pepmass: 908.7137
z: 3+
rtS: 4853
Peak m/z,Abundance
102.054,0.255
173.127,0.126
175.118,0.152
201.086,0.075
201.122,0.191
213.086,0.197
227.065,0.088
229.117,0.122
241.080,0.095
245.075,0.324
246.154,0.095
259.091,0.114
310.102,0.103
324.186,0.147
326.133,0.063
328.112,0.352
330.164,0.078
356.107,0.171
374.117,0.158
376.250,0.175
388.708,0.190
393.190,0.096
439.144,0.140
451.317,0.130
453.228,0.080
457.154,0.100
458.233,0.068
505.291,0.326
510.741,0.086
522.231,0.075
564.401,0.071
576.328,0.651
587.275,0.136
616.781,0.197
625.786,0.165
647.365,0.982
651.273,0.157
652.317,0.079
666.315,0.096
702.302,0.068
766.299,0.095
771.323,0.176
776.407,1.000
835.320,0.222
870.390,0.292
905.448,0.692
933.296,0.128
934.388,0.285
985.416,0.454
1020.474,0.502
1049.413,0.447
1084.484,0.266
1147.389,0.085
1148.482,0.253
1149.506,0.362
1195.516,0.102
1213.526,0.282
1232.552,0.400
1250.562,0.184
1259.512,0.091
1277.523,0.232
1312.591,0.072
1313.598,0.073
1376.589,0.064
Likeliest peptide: (+304.21)-AEAAEEDETVEVDVS(+79.97)DEEM(+15.99)AR
ID confidence: 0.99
Other candidates: -
Modified residues: a TMTpro tag on the N-terminus, phosphorylation on S15 and oxidation on M19
Monoisotopic mass: 2723.1329 Da
Mass error: -5.0 ppm
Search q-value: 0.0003
Precursor neutral mass: 2723.119 Da
Stretches of unproven order: V10-V12, D13-V14
Marked peaks:
m/z 776.407: b(5)
m/z 647.365: b(4)
m/z 905.448: b(6)
m/z 576.328: b(3)
m/z 1020.474: b(7)
m/z 1049.413: y(9)-H3PO4
m/z 1232.552: b(9)-H2O
m/z 1149.506: b(8)
m/z 505.291: b(2)
m/z 245.075: internal ED
m/z 934.388: y(8)-H3PO4
m/z 102.054: imm. E
m/z 1148.482: y(10)-H3PO4
m/z 1277.523: y(11)-H3PO4
m/z 835.320: y(7)-H3PO4
m/z 201.122: internal TV
m/z 1250.562: b(9)
m/z 376.250: b(1)
m/z 356.107: internal EED-H2O
m/z 374.117: internal EED
m/z 651.273: y(5)
m/z 175.118: y(1)
m/z 587.275: y(5)-CH4SO
m/z 933.296: y(7)
m/z 173.127: internal TV-CO
m/z 229.117: internal VE
m/z 259.091: internal EE
m/z 393.190: y(3)
m/z 766.299: y(6)
m/z 246.154: y(2)
m/z 241.080: internal EE-H2O
m/z 227.065: internal ED-H2O
m/z 1147.389: y(9)
m/z 330.164: internal ETV
m/z 522.231: y(4)
m/z 201.086: internal EA
m/z 458.233: y(4)-CH4SO
m/z 702.302: y(6)-CH4SO
m/z 1376.589: y(12)-H3PO4

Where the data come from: Recorded for this sample: fraction: 1. The peptides result from digestion with trypsin. Ions fragmented via HCD.